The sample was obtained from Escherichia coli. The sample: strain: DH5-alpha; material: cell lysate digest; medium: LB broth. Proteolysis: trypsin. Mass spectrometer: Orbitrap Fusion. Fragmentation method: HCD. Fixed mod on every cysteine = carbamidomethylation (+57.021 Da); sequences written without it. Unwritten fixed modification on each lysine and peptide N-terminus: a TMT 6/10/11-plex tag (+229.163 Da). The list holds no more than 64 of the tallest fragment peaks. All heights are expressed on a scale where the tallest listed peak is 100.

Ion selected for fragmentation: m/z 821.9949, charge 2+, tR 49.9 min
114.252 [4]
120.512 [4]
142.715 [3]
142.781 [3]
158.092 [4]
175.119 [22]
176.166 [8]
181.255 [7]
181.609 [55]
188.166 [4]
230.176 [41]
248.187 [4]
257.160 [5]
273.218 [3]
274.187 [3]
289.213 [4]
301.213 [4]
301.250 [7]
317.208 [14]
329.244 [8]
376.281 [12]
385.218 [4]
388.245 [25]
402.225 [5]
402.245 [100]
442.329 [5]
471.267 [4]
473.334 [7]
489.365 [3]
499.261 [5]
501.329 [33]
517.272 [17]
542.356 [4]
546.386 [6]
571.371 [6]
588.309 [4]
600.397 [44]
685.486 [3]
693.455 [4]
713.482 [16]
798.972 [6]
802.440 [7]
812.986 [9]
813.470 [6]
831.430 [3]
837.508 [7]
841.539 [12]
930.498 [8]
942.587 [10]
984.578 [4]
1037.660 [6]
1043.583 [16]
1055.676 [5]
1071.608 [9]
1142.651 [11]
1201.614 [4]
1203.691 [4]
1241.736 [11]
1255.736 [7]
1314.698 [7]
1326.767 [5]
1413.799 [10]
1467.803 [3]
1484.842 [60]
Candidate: SALVIQTLAN[+0.9840]GAVR (99%)
Elemental formula: C69[13C]4H128N19[15N]O22 | Precursor mass error: +8.3 ppm | Bonds covered: 12 of 13 | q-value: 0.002 | Species: Escherichia coli | Precursor neutral mass: 1641.975 Da | Order taken from the database: G11-A12
Interpreted peaks:
y1 175.119
y2 274.187
y4 402.245
y5 517.272
y6 588.309
y8 802.440
y9 930.498
y10 1043.583
y11 1142.651
y12 1255.736
y13 1326.767
b1 317.208
b2 388.245
b3 501.329
b4 600.397
b5 713.482
b6 841.539
b7 942.587
b8 1055.676
b10 1241.736
y1-NH3 158.092
y2-NH3 257.160
y4-NH3 385.218
b8-H2O 1037.660
a3 473.334
precursor-H2O++ 812.986
precursor-NH3++ 813.470